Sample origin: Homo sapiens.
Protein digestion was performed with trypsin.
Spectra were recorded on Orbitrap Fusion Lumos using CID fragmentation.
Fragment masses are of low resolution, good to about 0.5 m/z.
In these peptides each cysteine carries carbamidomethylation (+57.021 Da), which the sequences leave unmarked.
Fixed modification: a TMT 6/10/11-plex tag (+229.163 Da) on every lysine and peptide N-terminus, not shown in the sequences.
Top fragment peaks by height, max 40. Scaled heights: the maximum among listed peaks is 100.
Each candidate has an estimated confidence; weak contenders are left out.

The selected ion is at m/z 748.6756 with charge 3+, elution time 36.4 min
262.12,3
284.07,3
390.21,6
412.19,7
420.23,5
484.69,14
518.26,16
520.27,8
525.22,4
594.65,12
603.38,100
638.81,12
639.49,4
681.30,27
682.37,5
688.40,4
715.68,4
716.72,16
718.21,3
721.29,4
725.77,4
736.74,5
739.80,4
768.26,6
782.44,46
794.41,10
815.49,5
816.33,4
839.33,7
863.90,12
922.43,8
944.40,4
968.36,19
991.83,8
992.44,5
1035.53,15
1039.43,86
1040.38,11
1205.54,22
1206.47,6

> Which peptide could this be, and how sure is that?
M(ox)M(ox)EDAEAPGEQLYQQSR 99%

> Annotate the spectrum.
y2 (262.12), y3 (390.21), b6^2+ (484.69), y4 (518.26), y10-H2O^2+ or y10-NH3^2+ (594.65), y10^2+ (603.38), y11^2+ (638.81), y5 (681.30), y5 13C (682.37), b11-H2O^2+ (716.72), b11^2+ (725.77), b4 (768.26), b12^2+ (782.44), y6 (794.41), b5 (839.33), b13^2+ (863.90), y7 (922.43), b6 (968.36), b15^2+ (991.83), b16^2+ (1035.53), b7 (1039.43), b7 13C (1040.38), y10 (1205.54), y10 13C (1206.47)

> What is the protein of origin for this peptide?
UPF0449 protein C19orf25 (C19orf25, Q9UFG5), residues 51 to 67.

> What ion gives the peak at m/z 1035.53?
m/z 1035.53, ion b16^2+, the first 16 residues (MMEDAEAPGEQLYQQS), charge 2+.

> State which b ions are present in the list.
b4, b5, b6, b7, b11, b12, b13, b15 and b16.